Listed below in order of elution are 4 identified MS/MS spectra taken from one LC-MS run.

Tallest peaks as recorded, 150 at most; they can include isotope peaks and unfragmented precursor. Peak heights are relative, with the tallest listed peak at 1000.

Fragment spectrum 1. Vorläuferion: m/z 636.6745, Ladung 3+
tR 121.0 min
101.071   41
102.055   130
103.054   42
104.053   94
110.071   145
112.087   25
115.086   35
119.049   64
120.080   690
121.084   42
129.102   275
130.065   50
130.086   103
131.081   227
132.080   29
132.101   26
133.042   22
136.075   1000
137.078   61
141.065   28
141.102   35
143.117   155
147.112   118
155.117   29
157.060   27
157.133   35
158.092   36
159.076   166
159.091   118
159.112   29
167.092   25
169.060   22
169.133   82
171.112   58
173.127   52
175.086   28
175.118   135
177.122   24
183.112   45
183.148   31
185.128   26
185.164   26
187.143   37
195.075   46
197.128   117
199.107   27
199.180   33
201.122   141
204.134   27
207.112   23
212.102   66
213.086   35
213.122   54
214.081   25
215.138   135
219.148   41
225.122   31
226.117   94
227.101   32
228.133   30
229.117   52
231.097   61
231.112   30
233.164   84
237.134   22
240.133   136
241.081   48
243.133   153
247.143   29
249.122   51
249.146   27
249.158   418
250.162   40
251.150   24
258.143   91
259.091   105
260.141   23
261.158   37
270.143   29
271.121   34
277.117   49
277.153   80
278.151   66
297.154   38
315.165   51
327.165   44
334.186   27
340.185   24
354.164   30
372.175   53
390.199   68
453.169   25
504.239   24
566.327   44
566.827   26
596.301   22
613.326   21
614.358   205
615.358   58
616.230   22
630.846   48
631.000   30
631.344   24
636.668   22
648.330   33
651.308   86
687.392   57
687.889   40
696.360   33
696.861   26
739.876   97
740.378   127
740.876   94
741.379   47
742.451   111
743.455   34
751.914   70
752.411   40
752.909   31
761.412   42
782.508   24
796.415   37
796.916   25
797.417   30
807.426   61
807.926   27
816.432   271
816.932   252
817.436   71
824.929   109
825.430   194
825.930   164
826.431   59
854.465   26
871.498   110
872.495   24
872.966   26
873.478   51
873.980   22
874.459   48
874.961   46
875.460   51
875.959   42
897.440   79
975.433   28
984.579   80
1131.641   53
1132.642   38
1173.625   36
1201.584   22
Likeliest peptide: YLEELEFIEKPQTLR
Conf.: secure
Theoretical neutral mass: 1907.0040 Da | Organism: Brugia malayi
Interpreted peaks: imm(Q) = 101.071, imm(E) = 102.055, imm(R-NH3) = 112.087, imm(F) = 120.080, imm(F) M+1 = 121.084, imm(Y) = 136.075, imm(Y) M+1 = 137.078, y1-NH3 = 158.092, y1 = 175.118, a2 = 249.158, a2 M+1 = 250.162, b2 = 277.153, int PQT = 327.165, int LEE-H2O = 354.164, int LEE = 372.175, int LEF = 390.199, y9^2+ = 566.327, y9^2+ M+1 = 566.827, y5 = 614.358, y5 M+1 = 615.358, y10^2+ = 630.846, p-NH3^3+ = 631.000, y10^2+ M+1 = 631.344, p^3+ = 636.668, b5 = 648.330, y11^2+ = 687.392, y11^2+ M+1 = 687.889, b11^2+ = 696.360, b11^2+ M+1 = 696.861, y6 = 742.451, y6 M+1 = 743.455, y12^2+ = 751.914, y12^2+ M+1 = 752.411, y12^2+ M+2 = 752.909, y13-H2O^2+ = 807.426, y13-H2O^2+ M+1 = 807.926, y13^2+ = 816.432, y13^2+ M+1 = 816.932, y13^2+ M+2 = 817.436, y7-NH3 = 854.465, y7 = 871.498, y7 M+1 = 872.495, y14^2+ = 872.966, y8 = 984.579, y9 = 1131.641, y9 M+1 = 1132.642

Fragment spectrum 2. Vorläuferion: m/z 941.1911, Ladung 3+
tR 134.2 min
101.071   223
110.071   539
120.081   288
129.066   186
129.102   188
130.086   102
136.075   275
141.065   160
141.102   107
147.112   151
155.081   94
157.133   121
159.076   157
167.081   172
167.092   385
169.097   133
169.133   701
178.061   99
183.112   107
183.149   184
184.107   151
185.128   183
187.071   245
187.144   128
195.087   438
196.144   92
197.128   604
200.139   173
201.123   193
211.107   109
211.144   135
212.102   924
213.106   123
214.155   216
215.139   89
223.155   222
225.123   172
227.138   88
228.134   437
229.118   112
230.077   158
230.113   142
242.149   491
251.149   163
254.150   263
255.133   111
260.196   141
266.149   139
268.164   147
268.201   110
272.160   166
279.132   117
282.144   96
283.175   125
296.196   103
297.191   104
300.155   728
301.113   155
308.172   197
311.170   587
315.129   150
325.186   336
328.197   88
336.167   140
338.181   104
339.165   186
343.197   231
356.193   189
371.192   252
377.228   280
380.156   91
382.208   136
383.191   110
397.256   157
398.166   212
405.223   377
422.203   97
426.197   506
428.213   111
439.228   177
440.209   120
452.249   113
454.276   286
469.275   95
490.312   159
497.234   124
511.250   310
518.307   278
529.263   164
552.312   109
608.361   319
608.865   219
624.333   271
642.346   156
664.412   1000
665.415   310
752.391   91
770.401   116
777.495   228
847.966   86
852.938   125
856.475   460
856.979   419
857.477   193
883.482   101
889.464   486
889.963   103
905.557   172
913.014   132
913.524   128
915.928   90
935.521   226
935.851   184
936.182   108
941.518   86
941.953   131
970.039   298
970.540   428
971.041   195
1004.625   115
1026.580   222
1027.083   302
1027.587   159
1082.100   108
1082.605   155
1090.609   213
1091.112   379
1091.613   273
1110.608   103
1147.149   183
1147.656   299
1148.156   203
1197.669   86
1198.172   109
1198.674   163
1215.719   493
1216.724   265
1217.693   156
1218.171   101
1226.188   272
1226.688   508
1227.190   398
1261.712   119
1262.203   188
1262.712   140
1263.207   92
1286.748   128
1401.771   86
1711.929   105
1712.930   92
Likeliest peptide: ADIAGTLQINLPVNDAPNVQLPIGHIK
Conf.: secure
Theoretical neutral mass: 2820.5498 Da | Organism: Brugia malayi
Interpreted peaks: imm(Q) = 101.071, imm(H) = 110.071, y1-H2O = 129.102, y1-NH3 = 130.086, y1 = 147.112, a2 = 159.076, b2 = 187.071, int AGT-H2O = 212.102, int AGT-H2O M+1 = 213.106, int AGT = 230.113, int IAG = 242.149, y2 = 260.196, int PIG = 268.164, a3 = 272.160, b3-H2O = 282.144, b3 = 300.155, int NDA = 301.113, int IGH = 308.172, int PVN = 311.170, int NLP = 325.186, a4 = 343.197, int QIN = 356.193, b4 = 371.192, int APNV = 382.208, y3 = 397.256, int NDAP = 398.166, int PIGH = 405.223, int PVND = 426.197, b5 = 428.213, int PNVQ = 439.228, y4 = 454.276, int LQIN = 469.275, int PVNDA = 497.234, b6-H2O = 511.250, int PIGHI = 518.307, b6 = 529.263, int PNVQL = 552.312, y11^2+ = 608.361, y11^2+ M+1 = 608.865, b7-H2O = 624.333, b7 = 642.346, y6 = 664.412, y6 M+1 = 665.415, b8-H2O = 752.391, b8 = 770.401, y7 = 777.495, y16-NH3^2+ = 847.966, y16^2+ = 856.475, y16^2+ M+1 = 856.979, y16^2+ M+2 = 857.477, b9 = 883.482, y8 = 905.557, y17^2+ = 913.014, p-NH3^3+ = 935.521, p-NH3^3+ M+1 = 935.851, p-NH3^3+ M+2 = 936.182, y18^2+ = 970.039, y18^2+ M+1 = 970.540, y18^2+ M+2 = 971.041, y9 = 1004.625, y19^2+ = 1026.580, y19^2+ M+1 = 1027.083, y19^2+ M+2 = 1027.587, y20-NH3^2+ = 1082.100, y20-NH3^2+ M+1 = 1082.605, y20^2+ = 1090.609, y20^2+ M+1 = 1091.112, y20^2+ M+2 = 1091.613, b11 = 1110.608, y21^2+ = 1147.149, y21^2+ M+1 = 1147.656, y21^2+ M+2 = 1148.156, y22^2+ = 1197.669, y22^2+ M+1 = 1198.172, y22^2+ M+2 = 1198.674, y11 = 1215.719, y11 M+1 = 1216.724, y23^2+ = 1226.188, y23^2+ M+1 = 1226.688, y23^2+ M+2 = 1227.190, y24^2+ = 1261.712, y24^2+ M+1 = 1262.203, y24^2+ M+2 = 1262.712, y24^2+ M+3 = 1263.207, y12 = 1286.748, y13 = 1401.771, y16 = 1711.929, y16 M+1 = 1712.930

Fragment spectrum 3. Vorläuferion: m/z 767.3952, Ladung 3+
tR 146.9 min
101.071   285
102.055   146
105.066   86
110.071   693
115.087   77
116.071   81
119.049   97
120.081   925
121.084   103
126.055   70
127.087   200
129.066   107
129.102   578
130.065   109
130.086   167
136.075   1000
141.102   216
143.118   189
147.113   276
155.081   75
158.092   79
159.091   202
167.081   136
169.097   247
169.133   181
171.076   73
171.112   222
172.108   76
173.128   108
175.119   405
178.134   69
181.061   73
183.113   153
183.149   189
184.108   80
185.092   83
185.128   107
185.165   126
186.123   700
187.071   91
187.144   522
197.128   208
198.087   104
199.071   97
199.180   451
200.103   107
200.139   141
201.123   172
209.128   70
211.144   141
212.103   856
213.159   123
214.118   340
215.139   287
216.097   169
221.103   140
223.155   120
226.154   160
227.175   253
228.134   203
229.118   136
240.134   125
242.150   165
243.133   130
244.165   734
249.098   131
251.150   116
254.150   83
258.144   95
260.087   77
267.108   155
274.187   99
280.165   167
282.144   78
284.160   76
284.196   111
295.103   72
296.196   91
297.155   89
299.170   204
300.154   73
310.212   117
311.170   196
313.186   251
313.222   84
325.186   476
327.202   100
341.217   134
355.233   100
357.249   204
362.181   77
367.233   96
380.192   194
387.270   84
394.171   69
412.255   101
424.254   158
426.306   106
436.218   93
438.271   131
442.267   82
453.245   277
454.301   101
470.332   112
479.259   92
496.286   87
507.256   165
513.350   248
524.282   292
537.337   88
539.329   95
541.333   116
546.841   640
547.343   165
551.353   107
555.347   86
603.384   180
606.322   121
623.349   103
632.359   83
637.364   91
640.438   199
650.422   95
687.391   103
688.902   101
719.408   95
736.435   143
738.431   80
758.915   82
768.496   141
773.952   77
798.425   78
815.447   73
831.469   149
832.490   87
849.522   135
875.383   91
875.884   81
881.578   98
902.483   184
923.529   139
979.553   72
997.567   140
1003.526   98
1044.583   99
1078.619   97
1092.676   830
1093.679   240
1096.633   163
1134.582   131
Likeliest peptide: NVVLEHLEEAYTSQNWLVR
Conf.: probable
Theoretical neutral mass: 2299.1597 Da | Organism: Brugia malayi
Interpreted peaks: imm(Q) = 101.071, imm(E) = 102.055, imm(H) = 110.071, imm(Y) = 136.075, y1-NH3 = 158.092, imm(W) = 159.091, y1 = 175.119, a2 = 186.123, b2 = 214.118, y2 = 274.187, b3 = 313.186, y3 = 387.270, y5 = 687.391, y6-NH3 = 798.425, y6 = 815.447, y7 = 902.483, y8 = 1003.526, b10 = 1134.582
Likely interfering peptide: LLAGVTISQGGVLPNIQAVLLPK, charge 3, m/z 767.80; its peaks: y1 = 147.113, b2 = 227.175, y2 = 244.165, b4 = 355.233, y3 = 357.249, b5 = 454.301, y4 = 470.332, b6 = 555.347, y6 = 640.438, y7 = 768.496, y8 = 881.578, b11 = 997.567, y10 = 1092.676, b12 = 1096.633

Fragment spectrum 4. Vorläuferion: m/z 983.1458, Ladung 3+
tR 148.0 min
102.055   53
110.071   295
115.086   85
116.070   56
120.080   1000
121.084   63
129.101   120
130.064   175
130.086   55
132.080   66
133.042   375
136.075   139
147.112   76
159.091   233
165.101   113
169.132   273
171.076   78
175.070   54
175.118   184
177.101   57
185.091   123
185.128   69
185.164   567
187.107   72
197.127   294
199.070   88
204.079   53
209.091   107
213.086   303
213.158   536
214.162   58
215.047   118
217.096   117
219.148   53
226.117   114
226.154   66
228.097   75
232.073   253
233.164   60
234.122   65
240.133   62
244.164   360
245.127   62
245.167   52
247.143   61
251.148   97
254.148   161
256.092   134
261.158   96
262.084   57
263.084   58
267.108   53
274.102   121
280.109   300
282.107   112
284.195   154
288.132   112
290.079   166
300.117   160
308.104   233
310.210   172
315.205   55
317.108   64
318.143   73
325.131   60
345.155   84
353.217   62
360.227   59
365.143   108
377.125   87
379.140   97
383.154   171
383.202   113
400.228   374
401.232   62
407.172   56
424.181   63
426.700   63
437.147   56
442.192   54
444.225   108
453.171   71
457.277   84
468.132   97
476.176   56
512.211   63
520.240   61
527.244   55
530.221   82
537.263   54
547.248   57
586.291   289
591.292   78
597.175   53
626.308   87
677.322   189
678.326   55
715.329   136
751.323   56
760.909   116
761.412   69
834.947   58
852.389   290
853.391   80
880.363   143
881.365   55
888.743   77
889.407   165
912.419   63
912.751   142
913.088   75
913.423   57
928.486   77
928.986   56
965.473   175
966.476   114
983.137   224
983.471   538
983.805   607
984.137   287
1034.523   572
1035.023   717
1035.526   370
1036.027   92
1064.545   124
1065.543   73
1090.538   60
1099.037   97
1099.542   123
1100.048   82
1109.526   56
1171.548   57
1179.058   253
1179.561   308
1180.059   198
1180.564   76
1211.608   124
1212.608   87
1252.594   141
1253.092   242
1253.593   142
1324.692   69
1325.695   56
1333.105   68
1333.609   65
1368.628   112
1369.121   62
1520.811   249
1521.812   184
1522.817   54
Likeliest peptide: VLAC[Carbamidomethyl]FC[Carbamidomethyl]EPDSTFPVLFVLHEGEPQR
Conf.: secure
Theoretical neutral mass: 2946.4044 Da | Organism: Brugia malayi
Interpreted peaks: imm(E) = 102.055, imm(H) = 110.071, imm(F) = 120.080, imm(F) M+1 = 121.084, imm(C(cam)) = 133.042, int PV-CO = 169.132, y1 = 175.118, int PD-CO = 185.091, int LA = 185.128, a2 = 185.164, int PV = 197.127, int AC[Carbamidomethyl]-CO = 204.079, int PD = 213.086, b2 = 213.158, b2 M+1 = 214.162, int FV-CO = 219.148, int PQ = 226.117, int AC[Carbamidomethyl] = 232.073, int LF-CO = 233.164, int FP = 245.127, int FV = 247.143, int LH = 251.148, int LF = 261.158, int C[Carbamidomethyl]E-CO = 262.084, int HE = 267.108, int C[Carbamidomethyl]F-CO = 280.109, int PDS-H2O = 282.107, b3 = 284.195, int C[Carbamidomethyl]E = 290.079, int PDS = 300.117, int C[Carbamidomethyl]F = 308.104, int PVL = 310.210, int LAC[Carbamidomethyl] = 345.155, int VLF = 360.227, int AC[Carbamidomethyl]F = 379.140, y3-NH3 = 383.202, y3 = 400.228, y3 M+1 = 401.232, y7^2+ = 426.700, int FC[Carbamidomethyl]E = 437.147, b4 = 444.225, int HEGE = 453.171, int FPVL = 457.277, int C[Carbamidomethyl]FC[Carbamidomethyl] = 468.132, y5 = 586.291, b5 = 591.292, int C[Carbamidomethyl]FC[Carbamidomethyl]E = 597.175, y6 = 715.329, b6 = 751.323, y13^2+ = 760.909, y13^2+ M+1 = 761.412, y7 = 852.389, y7 M+1 = 853.391, b7 = 880.363, b7 M+1 = 881.365, y22^3+ = 888.743, y23^3+ = 912.419, y23^3+ M+1 = 912.751, y23^3+ M+2 = 913.088, y23^3+ M+3 = 913.423, y16^2+ = 928.486, y16^2+ M+1 = 928.986, y8 = 965.473, y8 M+1 = 966.476, p^3+ = 983.137, p^3+ M+1 = 983.471, p^3+ M+2 = 983.805, p^3+ M+3 = 984.137, y18^2+ = 1034.523, y18^2+ M+1 = 1035.023, y18^2+ M+2 = 1035.526, y18^2+ M+3 = 1036.027, y9 = 1064.545, y9 M+1 = 1065.543, y19-NH3^2+ = 1090.538, y19^2+ = 1099.037, y19^2+ M+1 = 1099.542, y19^2+ M+2 = 1100.048, y20^2+ = 1179.058, y20^2+ M+1 = 1179.561, y20^2+ M+2 = 1180.059, y20^2+ M+3 = 1180.564, y10 = 1211.608, y10 M+1 = 1212.608, y21^2+ = 1252.594, y21^2+ M+1 = 1253.092, y21^2+ M+2 = 1253.593, y11 = 1324.692, y11 M+1 = 1325.695, y13 = 1520.811, y13 M+1 = 1521.812, y13 M+2 = 1522.817

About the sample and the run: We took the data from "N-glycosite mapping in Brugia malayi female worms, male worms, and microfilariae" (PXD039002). The origin of the sample is Brugia malayi. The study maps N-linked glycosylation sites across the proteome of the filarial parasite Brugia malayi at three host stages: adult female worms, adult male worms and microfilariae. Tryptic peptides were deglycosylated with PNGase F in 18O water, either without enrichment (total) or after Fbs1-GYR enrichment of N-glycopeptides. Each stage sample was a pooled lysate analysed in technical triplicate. Sample details: material: microfilariae; time: microfilariae; treatment: PNGase F deglycosylation in 18O water; extract: total tryptic peptides (no enrichment). The peptides come from proteins digested with trypsin. MS2 spectra: HCD, acquired on Q Exactive.